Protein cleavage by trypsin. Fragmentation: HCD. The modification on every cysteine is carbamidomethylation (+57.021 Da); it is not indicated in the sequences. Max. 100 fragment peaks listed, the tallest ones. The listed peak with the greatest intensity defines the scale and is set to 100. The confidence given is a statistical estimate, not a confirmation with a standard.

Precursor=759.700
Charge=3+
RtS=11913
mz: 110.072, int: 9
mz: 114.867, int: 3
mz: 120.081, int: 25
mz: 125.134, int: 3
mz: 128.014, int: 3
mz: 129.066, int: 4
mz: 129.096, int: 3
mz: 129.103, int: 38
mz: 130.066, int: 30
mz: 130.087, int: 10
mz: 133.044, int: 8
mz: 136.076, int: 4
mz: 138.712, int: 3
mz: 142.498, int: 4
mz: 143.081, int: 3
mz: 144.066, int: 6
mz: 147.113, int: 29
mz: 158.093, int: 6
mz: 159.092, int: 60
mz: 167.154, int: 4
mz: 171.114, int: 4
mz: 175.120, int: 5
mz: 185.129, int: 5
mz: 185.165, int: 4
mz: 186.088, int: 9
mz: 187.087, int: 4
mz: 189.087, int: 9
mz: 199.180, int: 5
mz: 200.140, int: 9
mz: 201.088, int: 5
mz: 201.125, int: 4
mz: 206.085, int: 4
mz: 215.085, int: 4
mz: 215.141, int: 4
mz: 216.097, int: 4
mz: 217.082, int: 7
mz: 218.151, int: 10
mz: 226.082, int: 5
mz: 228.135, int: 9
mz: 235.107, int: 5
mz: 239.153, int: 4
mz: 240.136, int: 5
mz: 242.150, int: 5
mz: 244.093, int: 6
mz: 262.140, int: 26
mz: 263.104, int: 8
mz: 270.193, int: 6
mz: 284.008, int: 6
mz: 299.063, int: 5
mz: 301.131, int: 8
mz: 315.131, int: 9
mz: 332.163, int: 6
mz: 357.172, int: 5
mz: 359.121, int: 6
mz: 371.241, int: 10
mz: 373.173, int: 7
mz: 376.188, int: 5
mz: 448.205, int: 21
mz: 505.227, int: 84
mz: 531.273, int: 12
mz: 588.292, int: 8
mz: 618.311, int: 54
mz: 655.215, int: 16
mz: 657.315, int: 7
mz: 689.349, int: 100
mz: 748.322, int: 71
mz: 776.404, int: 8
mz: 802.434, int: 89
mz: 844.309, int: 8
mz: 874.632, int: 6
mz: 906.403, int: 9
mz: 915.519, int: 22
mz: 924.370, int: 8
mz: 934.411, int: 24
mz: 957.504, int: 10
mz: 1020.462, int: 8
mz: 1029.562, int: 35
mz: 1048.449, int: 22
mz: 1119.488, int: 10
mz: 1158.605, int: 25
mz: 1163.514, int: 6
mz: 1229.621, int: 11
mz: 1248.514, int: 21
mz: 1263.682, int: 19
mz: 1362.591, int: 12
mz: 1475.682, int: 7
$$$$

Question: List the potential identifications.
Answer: RITCGCWNAENLLALGGEDK
Confidence: confident, 99%

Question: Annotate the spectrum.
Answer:
y7: 689.35
y8: 802.43
y5: 505.23
b6: 748.32
W immonium: 159.09
y6: 618.31
y1-H2O: 129.10
y10: 1029.56
y1: 147.11
y2: 262.14
y11: 1158.61
b7: 934.41
y9: 915.52
b8: 1048.45
y4: 448.21
b4: 531.27
y1-NH3: 130.09
b9: 1119.49
b3: 371.24
int(NL-CO): 200.14
int(NL): 228.14
int(NA): 186.09
int(NAE): 315.13
b5: 588.29
int(WN): 301.13
C(cam) immonium: 133.04
y3-H2O: 373.17
int(EN): 244.09
int(GGED): 359.12
b2: 270.19
int(NA-CO): 158.09
int(LA): 185.13
int(EN-H2O): 226.08
int(AE): 201.09
int(ALG): 242.15
y3-H2O^2: 187.09
int(EN-CO): 216.10
int(IT): 215.14
int(LG): 171.11

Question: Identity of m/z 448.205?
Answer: Ion y4 is the peak at m/z 448.205: the last 4 residues (GEDK), charge 1+.